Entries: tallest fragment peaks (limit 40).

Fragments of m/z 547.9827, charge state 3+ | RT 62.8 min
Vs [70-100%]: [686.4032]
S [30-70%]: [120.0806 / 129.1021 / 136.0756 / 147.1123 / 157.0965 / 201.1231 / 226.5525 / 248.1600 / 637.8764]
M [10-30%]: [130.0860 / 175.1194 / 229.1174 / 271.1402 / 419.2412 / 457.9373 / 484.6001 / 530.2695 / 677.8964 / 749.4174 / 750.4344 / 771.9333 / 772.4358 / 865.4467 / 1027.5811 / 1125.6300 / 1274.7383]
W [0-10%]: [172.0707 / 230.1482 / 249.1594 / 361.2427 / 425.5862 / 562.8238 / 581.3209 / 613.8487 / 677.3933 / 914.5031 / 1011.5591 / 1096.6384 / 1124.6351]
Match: VGNPPIIRVDGYLTK (prob. 99%)
Formula: C75H124N20O21
Intensity explained: 59%
Protein: Pilus retraction protein PilT (Ferpe_0773, H9UBJ7)
Location: 23-37
Species: Fervidobacterium pennivorans
Neutral mass: 1640.926 Da
Specificity: one end was not made by the enzyme
Order not shown by the fragments: P5-D10, G11-Y12
Labelled peaks:
147.1123	y1
248.1600	y2
361.2427	y3
581.3209	y5
1274.7383	y11
637.8764	y11++
686.4032	y12++
457.9373	y12+++
771.9333	y14++
157.0965	b2
271.1402	b3
130.0860	y1-NH3
230.1482	y2-H2O
677.3933	y12-H2O++
677.8964	y12-NH3++
129.1021	a2
172.0707	int(GN)
136.0756	Imm-Y
772.4358	y14++ 13C

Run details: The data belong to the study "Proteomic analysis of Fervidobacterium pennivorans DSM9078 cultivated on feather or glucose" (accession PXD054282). Origin (species): Fervidobacterium pennivorans DSM 9078. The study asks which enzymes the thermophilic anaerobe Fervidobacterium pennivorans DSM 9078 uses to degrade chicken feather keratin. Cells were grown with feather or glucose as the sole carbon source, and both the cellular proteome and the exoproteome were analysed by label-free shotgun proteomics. Experimental condition: strain: DSM 9078; genome: CP003260. The protease used was trypsin. The mass spectrometer used for acquisition was Orbitrap Exploris 480.